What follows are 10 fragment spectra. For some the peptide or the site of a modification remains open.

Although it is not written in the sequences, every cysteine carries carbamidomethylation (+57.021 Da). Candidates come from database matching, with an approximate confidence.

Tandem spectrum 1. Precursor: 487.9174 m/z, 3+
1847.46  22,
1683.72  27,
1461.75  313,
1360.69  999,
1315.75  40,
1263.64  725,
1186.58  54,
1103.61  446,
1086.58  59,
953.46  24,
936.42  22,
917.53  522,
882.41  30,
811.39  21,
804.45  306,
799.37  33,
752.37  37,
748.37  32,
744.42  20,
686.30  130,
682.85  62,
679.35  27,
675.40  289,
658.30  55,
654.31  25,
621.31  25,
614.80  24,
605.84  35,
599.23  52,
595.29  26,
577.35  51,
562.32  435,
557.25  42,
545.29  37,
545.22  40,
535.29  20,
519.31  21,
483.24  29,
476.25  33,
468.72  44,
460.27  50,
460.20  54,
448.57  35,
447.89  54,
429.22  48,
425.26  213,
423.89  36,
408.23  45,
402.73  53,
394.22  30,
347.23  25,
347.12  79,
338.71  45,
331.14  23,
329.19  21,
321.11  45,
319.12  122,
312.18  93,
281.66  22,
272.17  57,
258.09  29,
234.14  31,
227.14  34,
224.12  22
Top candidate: TPCWIEIHLHR (very high)
Fragment assignments: internal-PC 258.09, y4(2+) 281.66, y2 312.18, internal-CW-28 319.12, a3 331.14, internal-CW 347.12, y6(2+) 402.73, y3-17 408.23, y3 425.26, internal-WIE 429.22, internal-CWI 460.20, b4 545.22, y4-17 545.29, internal-PCWI 557.25, y4 562.32, b5 658.30, y5 675.40, internal-PCWIE 686.30, y6 804.45, b7-18 882.41, y7 917.53, y8-17 1086.58, y8 1103.61, y9 1263.64, y10 1360.69, p 1461.75

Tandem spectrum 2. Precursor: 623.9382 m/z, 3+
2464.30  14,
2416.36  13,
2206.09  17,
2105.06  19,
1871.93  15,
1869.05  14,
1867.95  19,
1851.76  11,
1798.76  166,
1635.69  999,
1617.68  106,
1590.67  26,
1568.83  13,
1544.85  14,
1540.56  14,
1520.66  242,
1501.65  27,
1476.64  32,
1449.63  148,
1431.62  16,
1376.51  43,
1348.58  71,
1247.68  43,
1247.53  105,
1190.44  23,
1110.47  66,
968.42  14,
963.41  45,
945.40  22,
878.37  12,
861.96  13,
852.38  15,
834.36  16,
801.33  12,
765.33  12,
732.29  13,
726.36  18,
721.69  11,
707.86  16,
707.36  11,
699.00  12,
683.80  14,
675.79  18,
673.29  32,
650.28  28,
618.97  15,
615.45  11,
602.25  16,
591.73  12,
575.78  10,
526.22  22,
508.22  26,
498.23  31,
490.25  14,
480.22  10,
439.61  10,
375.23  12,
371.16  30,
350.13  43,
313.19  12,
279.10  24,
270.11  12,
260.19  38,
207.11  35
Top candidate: none found

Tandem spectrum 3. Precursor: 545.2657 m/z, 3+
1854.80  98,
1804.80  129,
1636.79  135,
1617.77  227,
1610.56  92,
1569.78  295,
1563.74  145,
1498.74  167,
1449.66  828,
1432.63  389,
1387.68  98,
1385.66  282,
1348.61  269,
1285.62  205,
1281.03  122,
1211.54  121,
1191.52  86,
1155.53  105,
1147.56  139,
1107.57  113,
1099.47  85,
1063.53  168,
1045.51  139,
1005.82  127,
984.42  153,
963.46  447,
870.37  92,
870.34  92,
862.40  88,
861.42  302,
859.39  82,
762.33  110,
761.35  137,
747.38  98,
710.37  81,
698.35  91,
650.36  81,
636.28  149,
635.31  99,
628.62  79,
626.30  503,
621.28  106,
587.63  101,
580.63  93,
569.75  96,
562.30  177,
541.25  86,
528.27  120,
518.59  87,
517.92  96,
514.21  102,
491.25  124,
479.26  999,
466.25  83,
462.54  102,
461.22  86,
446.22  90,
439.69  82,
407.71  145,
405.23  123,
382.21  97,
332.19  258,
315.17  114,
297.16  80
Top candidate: AITHLNNN(-nh3)FM(ox)FGQK (low) / AITHLNN(-nh3)NFM(ox)FGQK (very low)
The fragments leave the site open.
Fragment assignments for the first candidate: y3-17 315.17, y3 332.19, b4-18 405.23, y4 479.26, y5-64 562.30, b10-17(2+) 569.75, y5 626.30, b6 650.36, b7-17 747.38, b8 861.42, y7 870.37, y8 984.42, b10 1155.53, y10 1211.54, y11 1348.61, y12-64 1385.66, y12-17 1432.63, y12 1449.66, y13-64 1498.74

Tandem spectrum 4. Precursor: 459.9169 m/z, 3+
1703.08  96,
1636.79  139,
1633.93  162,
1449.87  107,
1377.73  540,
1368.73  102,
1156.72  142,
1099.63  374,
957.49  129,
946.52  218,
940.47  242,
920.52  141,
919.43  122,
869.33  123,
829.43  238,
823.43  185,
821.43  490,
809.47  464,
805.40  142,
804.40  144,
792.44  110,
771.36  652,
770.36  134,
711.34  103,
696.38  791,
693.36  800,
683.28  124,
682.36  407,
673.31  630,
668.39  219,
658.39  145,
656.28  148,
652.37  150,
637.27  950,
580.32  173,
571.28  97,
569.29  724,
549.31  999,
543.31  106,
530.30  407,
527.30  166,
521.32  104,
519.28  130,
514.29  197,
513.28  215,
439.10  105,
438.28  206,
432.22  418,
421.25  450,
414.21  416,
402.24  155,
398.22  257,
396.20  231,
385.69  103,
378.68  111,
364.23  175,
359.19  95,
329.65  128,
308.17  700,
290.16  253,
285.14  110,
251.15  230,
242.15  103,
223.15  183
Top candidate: HGILQFLHIYH (very high)
Fragment assignments: y4(2+) 285.14, b3-18 290.16, b3 308.17, internal-LHI 364.23, internal-FLH 398.22, y3-18 414.21, b4 421.25, y3 432.22, a5 521.32, internal-LHIY 527.30, b9(2+) 530.30, b5 549.31, y4 569.29, a6 668.39, y5 682.36, b6 696.38, b7-17 792.44, b7 809.47, y6 829.43, y7-17 940.47, b8 946.52, y7 957.49, p 1377.73

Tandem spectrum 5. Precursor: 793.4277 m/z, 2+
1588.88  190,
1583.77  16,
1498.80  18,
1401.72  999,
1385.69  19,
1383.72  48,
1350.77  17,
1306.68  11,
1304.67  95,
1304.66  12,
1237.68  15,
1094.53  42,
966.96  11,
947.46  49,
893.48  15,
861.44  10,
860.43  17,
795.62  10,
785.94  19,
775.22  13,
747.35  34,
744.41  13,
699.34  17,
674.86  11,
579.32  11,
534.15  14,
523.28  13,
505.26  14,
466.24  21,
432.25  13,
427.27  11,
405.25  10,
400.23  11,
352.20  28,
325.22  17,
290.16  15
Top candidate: ALPPLFSLGYHQSR (high)
Fragment assignments: y6 747.35, y7 860.43, y8 947.46, y9 1094.53, y11 1304.67, y12-18 1383.72, y12 1401.72

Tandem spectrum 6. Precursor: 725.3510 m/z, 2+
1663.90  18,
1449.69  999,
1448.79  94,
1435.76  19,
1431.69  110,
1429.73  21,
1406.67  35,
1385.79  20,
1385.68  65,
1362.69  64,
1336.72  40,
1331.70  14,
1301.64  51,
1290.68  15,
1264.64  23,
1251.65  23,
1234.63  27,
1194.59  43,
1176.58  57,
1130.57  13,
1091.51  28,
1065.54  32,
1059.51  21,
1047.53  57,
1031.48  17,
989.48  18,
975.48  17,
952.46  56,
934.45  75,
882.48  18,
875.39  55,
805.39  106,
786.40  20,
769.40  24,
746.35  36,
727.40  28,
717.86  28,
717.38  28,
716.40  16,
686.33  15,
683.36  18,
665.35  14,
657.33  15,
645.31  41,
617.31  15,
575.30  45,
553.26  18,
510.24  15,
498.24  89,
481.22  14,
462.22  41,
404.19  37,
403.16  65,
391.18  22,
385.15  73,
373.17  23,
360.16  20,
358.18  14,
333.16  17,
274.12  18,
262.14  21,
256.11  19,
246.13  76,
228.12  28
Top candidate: CLE(-h2o)LFTELAEDK (low)
Fragment assignments: a2 246.13, b2-18 256.11, y2 262.14, b2 274.12, y3-18 373.17, b3 385.15, y3 391.18, y4 462.22, b4 498.24, y5 575.30, a5 617.31, b5 645.31, y6-18 686.33, b6 746.35, y7 805.39, b7 875.39, y8-18 934.45, y8 952.46, y9-18 1047.53, b9 1059.51, y9 1065.54, y10 1176.58, p 1449.69

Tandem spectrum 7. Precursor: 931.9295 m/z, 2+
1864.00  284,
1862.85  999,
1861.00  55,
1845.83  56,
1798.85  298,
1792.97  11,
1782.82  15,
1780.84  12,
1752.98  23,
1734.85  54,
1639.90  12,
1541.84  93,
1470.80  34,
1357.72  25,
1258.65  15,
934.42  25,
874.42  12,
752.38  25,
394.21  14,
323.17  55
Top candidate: DGGLQNM(ox)ELHGM(diox)IMLR (very low) / DGGLQNM(ox)ELHGMIM(diox)LR (very low)
The fragments leave the site open.
Fragment assignments for the first candidate: y6 752.38, y15(2+) 874.42, p 1862.85

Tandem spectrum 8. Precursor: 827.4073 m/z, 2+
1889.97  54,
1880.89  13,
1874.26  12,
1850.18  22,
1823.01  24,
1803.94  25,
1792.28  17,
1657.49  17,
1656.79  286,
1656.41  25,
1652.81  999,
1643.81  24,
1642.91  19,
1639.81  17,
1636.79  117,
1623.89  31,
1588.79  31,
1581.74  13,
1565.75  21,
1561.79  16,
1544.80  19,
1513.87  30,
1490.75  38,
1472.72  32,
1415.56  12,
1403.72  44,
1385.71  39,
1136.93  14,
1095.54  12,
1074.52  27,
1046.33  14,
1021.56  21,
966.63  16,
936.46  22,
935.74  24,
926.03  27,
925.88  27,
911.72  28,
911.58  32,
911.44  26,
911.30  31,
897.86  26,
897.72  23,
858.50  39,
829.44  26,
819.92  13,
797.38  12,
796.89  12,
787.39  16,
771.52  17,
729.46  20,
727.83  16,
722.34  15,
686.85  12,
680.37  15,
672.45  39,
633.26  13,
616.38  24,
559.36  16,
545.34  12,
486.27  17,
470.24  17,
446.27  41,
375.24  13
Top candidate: YSQT(-h2o)GNYELAVALSR (very low)
Fragment assignments: y3 375.24, y4 446.27, y5 545.34, y6 616.38, b6 633.26, y7 729.46, y8 858.50, y9 1021.56, y13-18 1385.71, y13 1403.72, y14 1490.75

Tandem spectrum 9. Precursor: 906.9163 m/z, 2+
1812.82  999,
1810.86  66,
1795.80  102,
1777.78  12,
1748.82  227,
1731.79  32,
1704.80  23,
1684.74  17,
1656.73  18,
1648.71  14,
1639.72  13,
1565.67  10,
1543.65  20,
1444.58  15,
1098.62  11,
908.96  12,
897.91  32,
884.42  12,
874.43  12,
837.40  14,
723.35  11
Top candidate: GVLVCYM(ox)HNHNHSTK (high)
Fragment assignments: y6 723.35, y7 837.40, p-18(2+) 897.91, y11 1444.58, y12 1543.65, b13 1565.67, y13-17 1639.72, b14-18 1648.71, y13 1656.73, p 1812.82

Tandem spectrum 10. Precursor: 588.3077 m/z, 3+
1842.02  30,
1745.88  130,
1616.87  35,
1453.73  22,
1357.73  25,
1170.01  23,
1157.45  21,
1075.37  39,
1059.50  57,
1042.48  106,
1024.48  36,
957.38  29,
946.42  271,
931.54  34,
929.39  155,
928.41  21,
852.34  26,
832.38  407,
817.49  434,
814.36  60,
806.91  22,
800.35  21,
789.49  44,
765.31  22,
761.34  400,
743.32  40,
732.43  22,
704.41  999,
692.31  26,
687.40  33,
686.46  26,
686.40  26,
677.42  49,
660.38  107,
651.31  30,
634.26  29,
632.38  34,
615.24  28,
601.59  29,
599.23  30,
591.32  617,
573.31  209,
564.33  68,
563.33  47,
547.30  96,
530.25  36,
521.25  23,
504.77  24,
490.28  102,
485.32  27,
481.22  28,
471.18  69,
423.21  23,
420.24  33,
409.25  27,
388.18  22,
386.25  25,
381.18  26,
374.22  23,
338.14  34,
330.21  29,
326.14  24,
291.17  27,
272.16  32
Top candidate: RVYATILNAGTNTD(-h2o)GSK (very low) / RVYATILNAGTNT(-h2o)DGSK (very low) / RVYATILNAGT(-h2o)NTDGSK (very low)
The fragments leave the site open.
Fragment assignments for the first candidate: y3 291.17, y8(2+) 381.18, y4 388.18, b7(2+) 409.25, b4 490.28, y11-18(2+) 521.25, y11(2+) 530.25, a5 563.33, b5-18 573.31, b5 591.32, b6-18 686.40, b6 704.41, y8-18 743.32, y8 761.34, y9-18 814.36, b7 817.49, y9 832.38, y10-18 928.41, y10-17 929.39, b8 931.54, y10 946.42, y11-17 1042.48, y11 1059.50, b13-18 1357.73

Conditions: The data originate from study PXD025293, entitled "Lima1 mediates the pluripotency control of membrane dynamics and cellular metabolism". Derived from Mus musculus. The proteins underwent trypsin digestion. The mass spectrometer used for acquisition was timsTOF Pro. Fragments with a clear isotope pattern were recalculated as singly charged ions.